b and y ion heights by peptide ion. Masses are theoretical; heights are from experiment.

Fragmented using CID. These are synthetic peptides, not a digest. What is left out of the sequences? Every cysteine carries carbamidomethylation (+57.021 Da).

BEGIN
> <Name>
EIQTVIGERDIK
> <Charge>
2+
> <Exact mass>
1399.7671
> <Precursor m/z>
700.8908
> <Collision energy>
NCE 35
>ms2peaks
243.134;318 [b2]
260.197;3660 [y2]
359.198;24 [y6^2+]
371.193;382 [b3]
375.224;215 [y3]
465.274;37 [y8^2+]
472.240;460 [b4]
515.798;255 [y9^2+]
531.325;1693 [y4]
571.296;3057 [b10^2+]
571.309;3057 [b5]
579.828;1245 [y10^2+]
627.838;126 [b11^2+]
636.370;1558 [y11^2+]
660.367;712 [y5]
684.393;1414 [b6]
717.389;4553 [y6]
741.414;72 [b7]
830.473;6763 [y7]
870.457;217 [b8]
929.541;1509 [y8]
1026.558;456 [b9]
1030.589;2061 [y9]
1141.585;10000 [b10]
1158.648;526 [y10]
1254.669;2179 [b11]
1271.732;15 [y11]
END

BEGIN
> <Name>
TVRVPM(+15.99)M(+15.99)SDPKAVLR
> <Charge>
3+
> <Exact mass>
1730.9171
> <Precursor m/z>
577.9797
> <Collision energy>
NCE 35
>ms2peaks
175.119;99 [y1]
194.139;3 [y3^2+]
201.123;38 [b2]
277.176;8 [b5^2+]
288.203;137 [y2]
293.705;176 [y5^2+]
342.232;10000 [y6^2+]
350.694;44 [b6^2+]
357.224;90 [b3]
387.271;282 [y3]
399.745;27 [y7^2+]
424.212;44 [b7^2+]
443.261;67 [y8^2+]
456.293;184 [b4]
458.309;2622 [y4]
467.728;55 [b8^2+]
516.779;68 [y9^2+]
525.241;137 [b9^2+]
553.346;41 [b5]
586.404;801 [y5]
590.297;20 [y10^2+]
638.823;172 [y11^2+]
673.334;59 [b12^2+]
683.456;600 [y6]
688.357;79 [y12^2+]
700.381;64 [b6]
722.868;63 [b13^2+]
766.408;158 [y13^2+]
779.410;103 [b14^2+]
798.483;91 [y7]
847.416;27 [b7]
885.515;50 [y8]
934.448;24 [b8]
1032.551;53 [y9]
1049.475;3457 [b9]
1146.528;3 [b10]
1274.623;3 [b11]
END

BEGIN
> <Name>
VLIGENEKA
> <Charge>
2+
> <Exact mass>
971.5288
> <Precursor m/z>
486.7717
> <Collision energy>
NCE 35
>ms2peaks
213.160;4304 [b2]
218.150;335 [y2]
231.121;40 [y4^2+]
324.153;92 [y6^2+]
326.244;1436 [b3]
380.695;4351 [y7^2+]
383.265;493 [b4]
437.237;525 [y8^2+]
442.248;4873 [b8^2+]
461.235;585 [y4]
512.308;421 [b5]
590.278;435 [y5]
626.351;18 [b6]
647.299;3850 [y6]
755.393;1179 [b7]
760.384;10000 [y7]
873.468;328 [y8]
883.488;195 [b8]
END

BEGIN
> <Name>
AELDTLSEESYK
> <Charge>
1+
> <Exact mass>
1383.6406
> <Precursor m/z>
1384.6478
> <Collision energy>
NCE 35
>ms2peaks
397.208;288 [y3]
429.198;249 [b4]
526.251;1788 [y4]
530.246;623 [b5]
643.330;1124 [b6]
655.293;1318 [y5]
730.362;439 [b7]
742.325;3721 [y6]
855.409;1473 [y7]
859.404;560 [b8]
956.457;10000 [y8]
988.447;1091 [b9]
1071.484;2380 [y9]
1075.479;1060 [b10]
1184.568;5547 [y10]
1238.542;662 [b11]
1313.611;211 [y11]
END

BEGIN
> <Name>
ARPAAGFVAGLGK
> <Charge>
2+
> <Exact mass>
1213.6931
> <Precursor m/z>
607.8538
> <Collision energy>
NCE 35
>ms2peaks
204.134;2120 [y2]
228.146;2274 [b2]
317.218;1005 [y3]
325.198;30 [b3]
336.185;155 [b7^2+]
374.240;2998 [y4]
385.719;996 [b8^2+]
396.235;272 [b4]
410.240;77 [y9^2+]
421.238;1097 [b9^2+]
445.277;3179 [y5]
449.748;1956 [b10^2+]
467.272;507 [b5]
494.285;2263 [y11^2+]
506.290;417 [b11^2+]
524.294;463 [b6]
534.801;717 [b12^2+]
544.345;1058 [y6]
572.335;469 [y12^2+]
671.362;2211 [b7]
691.414;300 [y7]
748.435;1020 [y8]
770.431;4006 [b8]
819.472;906 [y9]
841.468;5034 [b9]
890.509;220 [y10]
898.489;6299 [b10]
987.562;10000 [y11]
1011.573;9023 [b11]
1068.595;4170 [b12]
END

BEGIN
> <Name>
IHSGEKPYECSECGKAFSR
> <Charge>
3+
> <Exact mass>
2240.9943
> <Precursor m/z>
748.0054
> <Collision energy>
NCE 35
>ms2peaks
251.150;5476 [b2]
262.151;387 [y2]
333.190;354 [y6^2+]
338.182;606 [b3]
375.201;926 [b7^2+]
395.204;475 [b4]
409.219;1235 [y3]
413.205;2995 [y7^2+]
456.732;547 [b8^2+]
477.727;549 [y8^2+]
480.257;3882 [y4]
521.243;2230 [y9^2+]
521.254;2230 [b9^2+]
524.246;2249 [b5]
601.258;5476 [y10^2+]
601.269;5476 [b10^2+]
608.352;2210 [y5]
652.341;5138 [b6]
665.779;6613 [y11^2+]
789.322;337 [b13^2+]
795.837;10000 [y13^2+]
817.832;400 [b14^2+]
825.404;4819 [y7]
859.885;5880 [y14^2+]
924.406;2021 [y15^2+]
952.917;9215 [y16^2+]
954.446;1964 [y8]
990.933;819 [b17^2+]
1041.478;2425 [y9]
1041.500;2425 [b9]
1201.509;1362 [y10]
1201.531;1362 [b10]
1330.551;1177 [y11]
1417.605;477 [b12]
1493.615;239 [y12]
1577.636;136 [b13]
1590.667;2471 [y13]
END

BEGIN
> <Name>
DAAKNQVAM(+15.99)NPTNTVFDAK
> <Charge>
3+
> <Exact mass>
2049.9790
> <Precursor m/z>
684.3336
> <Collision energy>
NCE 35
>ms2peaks
218.150;1376 [y2]
258.108;614 [b3]
290.160;30 [y5^2+]
333.177;2795 [y3]
364.190;901 [b7^2+]
386.203;812 [b4]
399.709;1566 [b8^2+]
448.230;160 [y8^2+]
473.227;3337 [b9^2+]
480.245;5264 [y4]
496.756;5610 [y9^2+]
500.246;869 [b5]
530.248;5747 [b10^2+]
553.777;4395 [y10^2+]
578.774;1086 [b11^2+]
579.314;2988 [y5]
627.295;8613 [y11^2+]
628.305;4053 [b6]
629.298;3545 [b12^2+]
662.814;5444 [y12^2+]
686.320;69 [b13^2+]
712.348;1812 [y13^2+]
727.373;7427 [b7]
736.844;2345 [b14^2+]
776.377;1168 [y14^2+]
786.378;2761 [b15^2+]
794.404;4521 [y7]
798.410;5552 [b8]
833.399;2627 [y15^2+]
859.912;2856 [b16^2+]
895.452;2849 [y8]
897.446;4529 [y16^2+]
917.425;4158 [b17^2+]
932.965;2786 [y17^2+]
945.446;2871 [b9]
952.944;2644 [b18^2+]
968.483;1582 [y18^2+]
992.505;10000 [y9]
1059.489;4536 [b10]
1106.548;3850 [y10]
1156.542;85 [b11]
1253.583;883 [y11]
1257.589;52 [b12]
1324.620;352 [y12]
END

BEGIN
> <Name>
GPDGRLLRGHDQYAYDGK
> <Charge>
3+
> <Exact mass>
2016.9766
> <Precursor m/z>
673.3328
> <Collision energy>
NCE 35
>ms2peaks
204.134;378 [y2]
242.119;3 [b5^2+]
270.108;26 [b3]
277.134;4 [y5^2+]
298.661;13 [b6^2+]
319.161;129 [y3]
327.130;11 [b4]
355.203;5 [b7^2+]
422.695;4 [y7^2+]
433.254;90 [b8^2+]
461.764;37 [b9^2+]
480.209;37 [y8^2+]
482.225;124 [y4]
483.231;69 [b5]
530.294;296 [b10^2+]
548.738;41 [y9^2+]
553.262;88 [y5]
587.807;1801 [b11^2+]
596.315;34 [b6]
651.837;285 [b12^2+]
655.300;117 [y11^2+]
709.399;34 [b7]
711.842;57 [y12^2+]
716.325;199 [y6]
733.368;288 [b13^2+]
768.887;635 [b14^2+]
844.384;382 [y7]
846.434;45 [y14^2+]
850.419;845 [b15^2+]
865.500;53 [b8]
874.945;126 [y15^2+]
907.932;10000 [b16^2+]
922.522;79 [b9]
932.458;30 [y16^2+]
936.443;1282 [b17^2+]
959.411;103 [y8]
1059.581;10 [b10]
1096.469;11 [y9]
1153.491;58 [y10]
1174.608;70 [b11]
1422.676;1 [y12]
END

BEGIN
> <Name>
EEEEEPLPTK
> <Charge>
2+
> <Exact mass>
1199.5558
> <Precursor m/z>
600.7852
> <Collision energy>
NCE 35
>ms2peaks
248.160;236 [y2]
259.092;2042 [b2]
278.179;55 [y5^2+]
345.213;7964 [y3]
388.135;1278 [b3]
407.221;117 [y7^2+]
458.297;431 [y4]
471.743;661 [y8^2+]
517.178;284 [b4]
536.264;233 [y9^2+]
555.350;10000 [y5]
646.220;632 [b5]
684.393;3655 [y6]
743.273;54 [b6]
813.435;1216 [y7]
856.357;942 [b7]
942.478;928 [y8]
953.410;133 [b8]
1054.458;108 [b9]
1071.520;13 [y9]
END

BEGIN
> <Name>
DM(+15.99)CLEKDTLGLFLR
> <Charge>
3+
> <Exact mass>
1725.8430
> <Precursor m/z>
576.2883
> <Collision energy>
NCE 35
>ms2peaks
175.119;116 [y1]
218.139;18 [y3^2+]
263.070;244 [b2]
274.681;113 [y4^2+]
288.203;522 [y2]
303.192;76 [y5^2+]
359.734;549 [y6^2+]
397.165;65 [b6^2+]
410.258;96 [y7^2+]
423.100;152 [b3]
435.271;3167 [y3]
454.678;484 [b7^2+]
467.771;124 [y8^2+]
505.202;1675 [b8^2+]
531.819;504 [y9^2+]
536.184;352 [b4]
548.355;2749 [y4]
561.744;3872 [b9^2+]
590.255;1261 [b10^2+]
596.340;457 [y10^2+]
605.377;10000 [y5]
646.797;1509 [b11^2+]
652.882;343 [y11^2+]
665.227;956 [b5]
718.461;1283 [y6]
720.331;901 [b12^2+]
732.898;1483 [y12^2+]
776.873;746 [b13^2+]
793.322;175 [b6]
819.509;149 [y7]
908.349;255 [b7]
934.536;80 [y8]
1009.396;1103 [b8]
1062.631;3 [y9]
1122.481;124 [b9]
1179.502;259 [b10]
1191.673;13 [y10]
1292.586;7 [b11]
END

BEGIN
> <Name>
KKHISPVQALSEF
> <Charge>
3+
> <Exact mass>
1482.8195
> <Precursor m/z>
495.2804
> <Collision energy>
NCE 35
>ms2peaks
166.086;732 [y1]
197.632;2 [b3^2+]
254.174;19 [b4^2+]
257.197;10 [b2]
295.129;90 [y2]
297.690;42 [b5^2+]
346.216;14 [b6^2+]
382.161;229 [y3]
394.256;12 [b3]
395.750;72 [b7^2+]
459.780;135 [b8^2+]
495.245;1 [y4]
495.298;1 [b9^2+]
507.340;7 [b4]
551.840;1045 [b10^2+]
566.282;53 [y5]
594.372;33 [b5]
595.356;621 [b11^2+]
614.322;1 [y11^2+]
659.878;10000 [b12^2+]
678.370;20 [y12^2+]
694.341;29 [y6]
790.493;3 [b7]
793.409;3 [y7]
890.462;11 [y8]
918.552;1 [b8]
977.494;7 [y9]
989.589;1 [b9]
1090.578;1 [y10]
1102.673;1 [b10]
END